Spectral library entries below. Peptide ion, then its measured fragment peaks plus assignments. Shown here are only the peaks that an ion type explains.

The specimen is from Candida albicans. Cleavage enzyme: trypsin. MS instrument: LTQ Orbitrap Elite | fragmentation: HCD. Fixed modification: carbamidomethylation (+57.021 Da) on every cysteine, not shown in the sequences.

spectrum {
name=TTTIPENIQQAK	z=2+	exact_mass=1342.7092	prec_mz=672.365
• m=101.072;h=16 "imm. Q"
• m=101.108;h=10 "imm. K"
• m=129.103;h=100 "y1-H2O"
• m=130.087;h=15 "y1-NH3"
• m=147.113;h=19 "y1"
• m=175.108;h=7 "a2"
• m=185.093;h=19 "b2-H2O"
• m=203.104;h=11 "b2"
• m=286.141;h=61 "b3-H2O"
• m=304.153;h=11 "b3"
• m=341.148;h=9 "internal PEN"
• m=399.226;h=8 "b4-H2O"
• m=454.232;h=6 "internal IPEN"
• m=457.242;h=5 "y4-NH3"
• m=464.251;h=13 "y8^2"
• m=474.269;h=6 "y4"
• m=582.290;h=5 "internal PENIQ"
• m=701.400;h=6 "y6"
• m=910.468;h=5 "y8-NH3"
• m=927.494;h=67 "y8"
}
Confidence: near certain, 99%

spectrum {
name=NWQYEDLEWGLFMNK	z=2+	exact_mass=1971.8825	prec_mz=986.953
• m=101.072;h=48 "imm. Q"
• m=102.056;h=16 "imm. E"
• m=104.054;h=20 "imm. M"
• m=120.082;h=56 "imm. F"
• m=129.103;h=34 "y1-H2O"
• m=130.087;h=13 "y1-NH3"
• m=136.076;h=23 "imm. Y"
• m=147.114;h=24 "y1"
• m=159.093;h=63 "imm. W"
• m=215.140;h=17 "internal LE-CO"
• m=243.134;h=31 "internal LE"
• m=244.130;h=12 "y2-NH3"
• m=261.157;h=41 "y2"
• m=273.136;h=100 "a2"
• m=284.102;h=18 "b2-NH3"
• m=301.131;h=41 "b2"
• m=392.199;h=27 "y3"
• m=412.165;h=15 "b3-NH3"
• m=429.190;h=43 "b3"
• m=539.269;h=37 "y4"
• m=709.375;h=37 "y6"
• m=895.455;h=31 "y7"
• m=1252.606;h=13 "y10"
• m=1381.656;h=14 "y11"
• m=1544.724;h=21 "y12"
• m=1655.749;h=10 "y13-NH3"
}
Confidence: near certain, 98%

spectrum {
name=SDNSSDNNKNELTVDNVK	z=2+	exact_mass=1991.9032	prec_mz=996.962
• m=129.103;h=72 "y1-H2O"
• m=130.087;h=36 "y1-NH3"
• m=147.114;h=74 "y1"
• m=203.068;h=24 "b2"
• m=230.079;h=23 "internal DN"
• m=246.183;h=42 "y2"
• m=299.104;h=15 "b3-H2O"
• m=317.111;h=25 "b3"
• m=329.147;h=22 "internal VDN"
• m=343.202;h=20 "y3-NH3"
• m=360.227;h=71 "y3"
• m=404.147;h=30 "b4"
• m=430.196;h=16 "internal TVDN"
• m=475.252;h=100 "y4"
• m=574.326;h=37 "y5"
• m=675.370;h=67 "y6"
• m=710.312;h=22 "b13^2"
• m=788.459;h=27 "y7"
• m=808.363;h=16 "b15-H2O^2"
• m=838.901;h=22 "y15^2"
• m=865.857;h=15 "b16-NH3^2"
• m=887.435;h=14 "y16-NH3^2"
• m=895.930;h=35 "y16^2"
• m=917.510;h=21 "y8"
• m=962.388;h=16 "b9"
• m=987.958;h=30 "parent-H2O^2"
• m=988.454;h=61 "parent-NH3^2"
• m=1031.540;h=34 "y9"
• m=1159.638;h=19 "y10"
• m=1205.467;h=16 "b11"
• m=1387.723;h=15 "y12"
}
Confidence: near certain, 99%

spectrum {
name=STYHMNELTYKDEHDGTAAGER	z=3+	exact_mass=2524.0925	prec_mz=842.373
• m=110.072;h=100 "imm. H"
• m=136.077;h=57 "imm. Y"
• m=161.093;h=7 "a2"
• m=175.120;h=34 "y1"
• m=189.088;h=9 "b2"
• m=244.094;h=10 "internal NE"
• m=269.107;h=12 "internal HM"
• m=273.135;h=9 "internal YH-CO"
• m=301.131;h=14 "internal YH"
• m=304.165;h=13 "y2"
• m=361.185;h=8 "y3"
• m=457.214;h=17 "y9^2"
• m=461.217;h=19 "a4"
• m=489.212;h=31 "b4"
• m=503.260;h=13 "y5"
• m=512.728;h=8 "y10-H2O^2"
• m=521.733;h=7 "y10^2"
• m=522.233;h=8 "y10^2 iso1"
• m=579.249;h=9 "y11^2"
• m=620.254;h=16 "b5"
• m=643.295;h=9 "y12^2"
• m=661.330;h=48 "y7"
• m=724.825;h=9 "y13^2"
• m=725.329;h=44 "y19^3"
• m=742.337;h=8 "b12^2"
• m=775.351;h=12 "y14^2"
• m=776.357;h=46 "y8"
• m=779.679;h=14 "y20^3"
• m=831.896;h=12 "y15^2"
• m=836.377;h=14 "parent-H2O^3"
• m=863.338;h=10 "b7"
• m=913.414;h=24 "y9"
• m=953.440;h=25 "y17^2"
• m=976.420;h=7 "b8"
• m=1009.942;h=7 "y18-H2O^2"
• m=1018.958;h=31 "y18^2"
• m=1042.461;h=17 "y10"
• m=1087.484;h=14 "y19^2"
• m=1157.492;h=26 "y11"
• m=1285.582;h=11 "y12"
• m=1448.640;h=7 "y13"
}
Confidence: near certain, 99%